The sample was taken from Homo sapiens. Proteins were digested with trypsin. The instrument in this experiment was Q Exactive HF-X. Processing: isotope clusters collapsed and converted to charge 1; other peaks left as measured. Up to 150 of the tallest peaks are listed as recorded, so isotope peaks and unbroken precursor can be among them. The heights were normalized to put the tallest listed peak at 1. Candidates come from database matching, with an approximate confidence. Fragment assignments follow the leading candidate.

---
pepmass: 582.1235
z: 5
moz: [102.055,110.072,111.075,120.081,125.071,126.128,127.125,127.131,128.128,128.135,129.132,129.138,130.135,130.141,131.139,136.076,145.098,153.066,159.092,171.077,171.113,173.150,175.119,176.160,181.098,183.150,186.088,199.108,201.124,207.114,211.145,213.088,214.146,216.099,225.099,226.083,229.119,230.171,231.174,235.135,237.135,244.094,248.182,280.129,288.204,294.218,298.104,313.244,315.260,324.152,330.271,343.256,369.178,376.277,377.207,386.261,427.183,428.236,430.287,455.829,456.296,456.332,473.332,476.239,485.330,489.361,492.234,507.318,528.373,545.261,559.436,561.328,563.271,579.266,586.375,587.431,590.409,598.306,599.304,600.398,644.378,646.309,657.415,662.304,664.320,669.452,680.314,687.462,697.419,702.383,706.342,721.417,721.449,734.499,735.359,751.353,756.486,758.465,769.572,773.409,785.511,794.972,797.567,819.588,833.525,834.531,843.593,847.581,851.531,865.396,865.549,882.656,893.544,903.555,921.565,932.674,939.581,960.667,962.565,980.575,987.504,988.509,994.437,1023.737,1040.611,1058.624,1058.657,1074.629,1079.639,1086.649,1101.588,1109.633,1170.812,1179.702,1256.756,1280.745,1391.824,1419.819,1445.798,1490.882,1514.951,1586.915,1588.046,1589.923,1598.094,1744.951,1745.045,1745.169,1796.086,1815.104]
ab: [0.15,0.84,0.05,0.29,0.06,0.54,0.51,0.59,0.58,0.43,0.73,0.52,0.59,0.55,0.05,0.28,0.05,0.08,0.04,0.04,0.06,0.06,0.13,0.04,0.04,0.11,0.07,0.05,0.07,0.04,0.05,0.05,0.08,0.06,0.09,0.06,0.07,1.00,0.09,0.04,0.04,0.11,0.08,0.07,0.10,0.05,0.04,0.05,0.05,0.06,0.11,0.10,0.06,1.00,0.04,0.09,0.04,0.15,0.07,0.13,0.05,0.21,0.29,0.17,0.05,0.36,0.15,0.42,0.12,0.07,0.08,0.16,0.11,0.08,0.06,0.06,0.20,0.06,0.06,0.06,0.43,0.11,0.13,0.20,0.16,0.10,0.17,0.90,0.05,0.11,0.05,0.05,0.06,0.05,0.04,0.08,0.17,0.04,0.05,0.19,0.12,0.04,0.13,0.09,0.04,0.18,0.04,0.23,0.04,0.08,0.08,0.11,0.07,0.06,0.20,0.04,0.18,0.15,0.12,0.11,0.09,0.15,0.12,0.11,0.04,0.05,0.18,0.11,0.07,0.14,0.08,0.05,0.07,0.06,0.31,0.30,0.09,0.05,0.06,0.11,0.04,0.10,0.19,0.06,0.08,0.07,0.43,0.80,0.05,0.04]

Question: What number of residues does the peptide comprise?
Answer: 20 residues.

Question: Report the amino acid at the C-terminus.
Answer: Lysine [K].

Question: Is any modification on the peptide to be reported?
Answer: Yes, it is modified: a TMT 6/10/11-plex tag on the N-terminus, oxidation on M1, a TMT 6/10/11-plex tag on K12 and a TMT 6/10/11-plex tag on K20.

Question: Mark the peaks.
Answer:
y1+: 376.277
y2+: 489.361
y3+: 590.409
y4+: 687.462
y5+: 834.531
y6+: 921.565
y7+: 1058.624
y9+: 1514.951
b1+: 377.207
b2+: 492.234
b3+: 579.266
b4+: 680.314
b5+: 751.353
b6+: 865.396
b7+: 994.437
y4-H2O+: 669.452
y6-H2O+: 903.555
y7-H2O+: 1040.611
y12-H2O+: 1796.086
b2-CH4SO+: 428.236
b4-H2O+: 662.304
internal AVK(+229.16): 528.373
internal EAVK(+229.16): 657.415
imm E: 102.055
imm H: 110.072
imm F: 120.081
intact tag: 230.171
reporter: 126.128
reporter: 127.125
reporter: 127.131
reporter: 128.128
reporter: 128.135
reporter: 129.132
reporter: 129.138
reporter: 130.135
reporter: 130.141
reporter: 131.139
imm H isotope: 111.075
intact tag isotope: 231.174

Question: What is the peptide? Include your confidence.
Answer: (+229.16)-M(+15.99)DSTANEVEAVK(+229.16)VHSFPTLK(+229.16) (confidence 99%)

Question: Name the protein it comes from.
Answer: Protein disulfide-isomerase (P4HB, P07237), residues 425 to 444.

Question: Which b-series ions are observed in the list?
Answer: b1, b2, b3, b4, b5, b6 and b7.

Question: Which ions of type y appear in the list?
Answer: y1, y2, y3, y4, y5, y6, y7 and y9.